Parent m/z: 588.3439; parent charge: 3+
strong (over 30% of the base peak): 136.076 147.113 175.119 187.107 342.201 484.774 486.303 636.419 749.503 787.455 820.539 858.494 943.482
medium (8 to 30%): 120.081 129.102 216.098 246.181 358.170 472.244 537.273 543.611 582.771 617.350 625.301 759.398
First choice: ARPLVVIAPSSADPTLR, 90%
Calculated monoisotopic mass: 1762.0101 Da
Explained intensity: 42%
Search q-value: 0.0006
Peak assignments: y1 175.119 | y4 486.303 | y7 759.398 | y9 943.482 | y9(2+) 472.244 | b6 636.419 | b7 749.503 | b8 820.539

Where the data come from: Cleavage enzyme: trypsin. MS instrument: Orbitrap Astral.